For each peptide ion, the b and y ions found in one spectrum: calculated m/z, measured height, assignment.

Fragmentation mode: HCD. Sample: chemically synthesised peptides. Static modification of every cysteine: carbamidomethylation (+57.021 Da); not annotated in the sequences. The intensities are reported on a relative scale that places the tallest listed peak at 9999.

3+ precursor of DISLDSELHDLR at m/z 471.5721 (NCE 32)
(175.119,1709) (y1)
(229.118,4809) (b2)
(270.648,884) (y4²⁺)
(288.203,9999) (y2)
(316.150,2417) (b3)
(327.190,500) (y5²⁺)
(391.711,186) (y6²⁺)
(403.230,2431) (y3)
(435.227,3147) (y7²⁺)
(492.741,4675) (y8²⁺)
(540.289,4091) (y4)
(549.283,2688) (y9²⁺)
(563.257,55) (b10²⁺)
(592.799,7900) (y10²⁺)
(619.799,24) (b11²⁺)
(649.341,33) (y11²⁺)
(653.373,3283) (y5)
(782.416,1691) (y6)
(869.448,3000) (y7)
(984.474,6298) (y8)
(1010.479,101) (b9)

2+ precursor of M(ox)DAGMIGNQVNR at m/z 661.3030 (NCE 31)
(175.119,9999) (y1)
(263.070,3549) (b2)
(289.162,2106) (y2)
(334.107,2483) (b3)
(388.230,1031) (y3)
(391.128,737) (b4)
(516.289,286) (y4)
(522.169,1610) (b5)
(630.332,959) (y5)
(635.253,68) (b6)
(687.353,9213) (y6)
(800.437,6288) (y7)
(931.478,556) (y8)
(934.376,127) (b9)
(988.499,3369) (y9)
(1059.536,2237) (y10)
(1174.563,1158) (y11)

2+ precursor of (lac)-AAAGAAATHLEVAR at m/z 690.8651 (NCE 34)
(144.066,1077) (b1)
(175.119,2326) (y1)
(215.103,9765) (b2)
(246.156,743) (y2)
(286.140,5190) (b3)
(343.161,9999) (b4)
(345.224,1431) (y3)
(413.233,842) (y7²⁺)
(414.198,4658) (b5)
(448.751,1072) (y8²⁺)
(474.267,1577) (y4)
(484.270,2151) (y9²⁺)
(485.235,2115) (b6)
(519.788,1379) (y10²⁺)
(548.299,2502) (y11²⁺)
(556.273,489) (b7)
(568.291,374) (b12²⁺)
(583.817,2510) (y12²⁺)
(587.351,2475) (y5)
(619.336,938) (y13²⁺)
(724.410,3606) (y6)
(794.379,234) (b9)
(825.458,5781) (y7)
(896.495,7148) (y8)
(907.463,287) (b10)
(967.532,9950) (y9)
(1036.506,406) (b11)
(1038.569,3371) (y10)
(1095.591,9765) (y11)
(1135.574,233) (b12)
(1166.628,2367) (y12)
(1237.665,395) (y13)

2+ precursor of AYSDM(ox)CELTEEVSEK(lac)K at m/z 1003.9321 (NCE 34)
(147.113,2998) (y1)
(235.108,9999) (b2)
(347.229,3681) (y2)
(563.304,1654) (y4)

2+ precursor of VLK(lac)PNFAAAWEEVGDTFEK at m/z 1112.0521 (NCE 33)
(147.113,1889) (y1)
(213.160,3217) (b2)
(276.155,1431) (y2)
(413.276,9999) (b3)
(423.224,1467) (y3)
(524.271,5141) (y4)
(639.298,1640) (y5)
(696.320,6650) (y6)
(771.440,383) (b6)
(795.388,3991) (y7)
(905.918,440) (y16²⁺)
(924.431,2983) (y8)
(1005.976,878) (y17²⁺)
(1053.474,5371) (y9)
(1239.553,6406) (y10)
(1310.590,5751) (y11)
(1381.627,5610) (y12)
(1452.664,4152) (y13)
(1599.733,1625) (y14)
(1713.776,597) (y15)
(1810.828,5732) (y16)

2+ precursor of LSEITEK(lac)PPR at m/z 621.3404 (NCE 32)
(175.119,4196) (y1)
(201.123,2098) (b2)
(272.172,2600) (y2)
(330.166,3274) (b3)
(369.224,4553) (y3)
(400.219,1752) (y6²⁺)
(456.761,297) (y7²⁺)
(485.758,168) (b8²⁺)
(544.298,558) (b5)
(569.341,3459) (y4)
(673.340,319) (b6)
(698.383,3127) (y5)
(799.431,9999) (y6)
(873.456,1010) (b7)
(912.515,3432) (y7)
(1041.557,1113) (y8)
(1067.562,46) (b9)
(1128.589,862) (y9)

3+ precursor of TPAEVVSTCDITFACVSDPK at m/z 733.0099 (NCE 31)
(147.113,3877) (y1)
(199.108,1604) (b2)
(244.166,9999) (y2)
(270.145,1174) (b3)
(359.193,4904) (y3)
(399.187,2185) (b4)
(446.225,5419) (y4)
(498.256,2376) (b5)
(545.293,353) (y5)
(597.324,3340) (b6)
(626.798,5141) (y11²⁺)
(684.356,1410) (b7)
(705.324,1810) (y6)
(776.361,3686) (y7)
(785.404,639) (b8)
(923.429,2002) (y8)
(945.435,149) (b9)
(1024.477,2810) (y9)
(1060.462,2719) (b10)
(1137.561,137) (y10)
(1173.546,40) (b11)
(1252.588,2148) (y11)
(1274.593,208) (b12)

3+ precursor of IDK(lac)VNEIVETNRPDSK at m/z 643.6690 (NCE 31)
(147.113,1534) (y1)
(229.118,5102) (b2)
(234.145,9999) (y2)
(321.676,61) (b5²⁺)
(349.172,337) (y3)
(386.198,509) (b6²⁺)
(409.212,538) (y7²⁺)
(429.234,9750) (b3)
(442.740,309) (b7²⁺)
(446.225,1864) (y4)
(473.733,599) (y8²⁺)
(523.267,2612) (y9²⁺)
(528.303,627) (b4)
(579.809,716) (y10²⁺)
(602.326,872) (y5)
(642.346,650) (b5)
(701.352,5795) (y12²⁺)
(716.369,1826) (y6)
(742.391,330) (b12²⁺)
(750.886,7143) (y13²⁺)
(771.388,2798) (b6)
(817.416,5258) (y7)
(848.431,262) (b14²⁺)
(850.944,3383) (y14²⁺)
(884.472,1019) (b7)
(891.947,91) (b15²⁺)
(908.458,7367) (y15²⁺)
(946.459,6127) (y8)
(1045.527,6166) (y9)
(1158.611,2284) (y10)
(1287.654,1119) (y11)
(1401.697,1643) (y12)
(1500.765,237) (y13)

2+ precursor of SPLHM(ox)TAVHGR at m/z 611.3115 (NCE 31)
(175.119,1366) (y1)
(185.092,3120) (b2)
(232.140,2392) (y2)
(298.176,1505) (b3)
(369.199,3047) (y3)
(394.198,491) (y7²⁺)
(427.215,20) (b8²⁺)
(435.235,3127) (b4)
(462.727,9999) (y8²⁺)
(468.268,1055) (y4)
(495.745,205) (b9²⁺)
(519.269,1957) (y9²⁺)
(524.256,455) (b10²⁺)
(539.305,2162) (y5)
(567.795,2719) (y10²⁺)
(582.270,480) (b5)
(640.353,5312) (y6)
(683.318,281) (b6)
(754.355,388) (b7)
(787.388,4411) (y7)
(853.424,515) (b8)
(924.447,2290) (y8)
(990.483,541) (b9)
(1037.531,705) (y9)
(1047.504,125) (b10)
(1134.584,145) (y10)

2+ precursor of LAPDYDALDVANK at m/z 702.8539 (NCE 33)
(147.113,2810) (y1)
(185.128,1808) (b2)
(261.156,3371) (y2)
(330.190,133) (y6²⁺)
(332.193,3647) (y3)
(431.261,4001) (y4)
(504.753,193) (y9²⁺)
(546.288,3574) (y5)
(610.793,9999) (y11²⁺)
(646.312,304) (y12²⁺)
(659.372,3264) (y6)
(675.298,1288) (b6)
(730.409,4794) (y7)
(845.436,5659) (y8)
(1008.500,8520) (y9)
(1123.527,8339) (y10)
(1220.579,3947) (y11)
(1291.616,316) (y12)

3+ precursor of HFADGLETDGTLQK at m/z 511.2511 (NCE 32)
(143.071,1007) (b2²⁺)
(147.113,6498) (y1)
(264.614,218) (b5²⁺)
(285.135,5014) (b2)
(321.156,392) (b6²⁺)
(356.172,723) (b3)
(381.703,480) (y7²⁺)
(385.677,60) (b7²⁺)
(388.255,1815) (y3)
(436.201,1411) (b8²⁺)
(471.199,2486) (b4)
(489.303,1734) (y4)
(493.714,2617) (b9²⁺)
(522.225,158) (b10²⁺)
(528.220,9999) (b5)
(531.277,5312) (y10²⁺)
(546.325,6010) (y5)
(624.309,648) (y12²⁺)
(641.304,8134) (b6)
(661.352,3703) (y6)
(693.320,1258) (b13²⁺)
(762.399,4162) (y7)
(770.347,2783) (b7)
(891.442,1089) (y8)
(1043.443,48) (b10)
(1061.547,203) (y10)

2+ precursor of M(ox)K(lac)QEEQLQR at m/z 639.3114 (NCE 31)
(175.119,9999) (y1)
(303.134,148) (b4²⁺)
(303.178,4160) (y2)
(348.159,6601) (b2)
(416.262,3884) (y3)
(476.217,2069) (b3)
(544.320,1878) (y4)
(673.363,4887) (y5)
(734.303,149) (b5)
(802.405,5527) (y6)
(862.361,191) (b6)
(930.464,9115) (y7)
(1130.580,1240) (y8)

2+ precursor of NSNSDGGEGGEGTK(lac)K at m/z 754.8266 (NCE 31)
(147.113,2462) (y1)
(202.082,9999) (b2)
(316.125,1705) (b3)
(347.229,3003) (y2)
(403.157,1898) (b4)
(448.277,753) (y3)
(505.298,1814) (y4)
(632.227,519) (b7)
(634.341,1792) (y5)
(654.289,732) (y13²⁺)
(748.384,7367) (y7)
(877.426,1938) (y8)
(934.448,2990) (y9)
(991.469,8564) (y10)
(1106.496,4331) (y11)
(1193.528,3757) (y12)
(1307.571,2319) (y13)